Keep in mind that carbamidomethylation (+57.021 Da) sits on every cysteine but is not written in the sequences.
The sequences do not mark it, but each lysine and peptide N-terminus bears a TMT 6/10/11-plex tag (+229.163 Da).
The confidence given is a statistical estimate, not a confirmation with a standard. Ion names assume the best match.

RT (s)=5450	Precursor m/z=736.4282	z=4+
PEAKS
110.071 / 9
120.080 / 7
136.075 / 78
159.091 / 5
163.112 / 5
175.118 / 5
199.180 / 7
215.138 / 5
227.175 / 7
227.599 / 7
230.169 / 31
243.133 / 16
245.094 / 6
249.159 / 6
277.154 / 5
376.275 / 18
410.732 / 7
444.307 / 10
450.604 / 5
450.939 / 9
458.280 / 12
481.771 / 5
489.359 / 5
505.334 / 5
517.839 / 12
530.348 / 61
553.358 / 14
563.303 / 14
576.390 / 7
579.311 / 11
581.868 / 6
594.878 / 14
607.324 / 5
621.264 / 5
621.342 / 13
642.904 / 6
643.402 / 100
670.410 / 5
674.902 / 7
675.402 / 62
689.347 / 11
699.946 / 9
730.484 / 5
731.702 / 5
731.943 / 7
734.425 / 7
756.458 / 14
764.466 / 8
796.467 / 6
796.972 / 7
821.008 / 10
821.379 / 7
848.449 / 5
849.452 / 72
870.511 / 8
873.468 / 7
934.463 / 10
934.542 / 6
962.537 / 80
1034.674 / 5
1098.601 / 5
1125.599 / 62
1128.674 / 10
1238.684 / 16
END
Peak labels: y8-CH4SO 2+ = 643.402, b6 = 962.537, imm Y = 136.075, b5 = 849.452, y8 2+ = 675.402, b7 = 1125.599, y3 = 530.348, whole tag = 230.169, y1 = 376.275, b8 = 1238.684, internal IE = 243.133, y6 2+ = 553.358, b3 = 621.342, b2 = 458.280, y5 2+ = 517.839, y4 2+ = 444.307, y9-CH4SO 2+ = 699.946, y10-CH4SO 2+ = 764.466, y9 2+ = 731.943, y10 2+ M+1 = 796.972, internal II = 227.175, internal II-CO = 199.180, b4 = 734.425, imm F = 120.080, internal PM[Oxidation] = 245.094, internal YI-CO = 249.159, y10 2+ = 796.467, a6 = 934.542, internal YI = 277.154, y8 3+ = 450.604, y5 = 1034.674, internal FK = 505.334, internal IE-CO = 215.138
First choice: LDYIDLYIIELPM[Oxidation]AFKPGK
Chance of being right: 0.99
Formula: C132[13C]12H227N24[15N]3O35S; Cleavages seen: 15 of 18; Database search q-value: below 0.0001; Taxon: Mus musculus; Neutral mass: 2941.684 Da; Order not fixed by the main ion series: L1-D2, P12-M13, P17-G18

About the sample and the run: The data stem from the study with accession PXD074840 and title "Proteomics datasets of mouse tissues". Material from Mus musculus was analysed. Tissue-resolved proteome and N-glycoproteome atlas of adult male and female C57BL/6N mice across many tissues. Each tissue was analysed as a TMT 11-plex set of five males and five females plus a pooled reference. The sample: strain: C57BL/6N; sex: male and female mixed in TMT set. Cleavage enzyme: trypsin. Peptides were fragmented with HCD and the spectra were recorded on Orbitrap Exploris 240.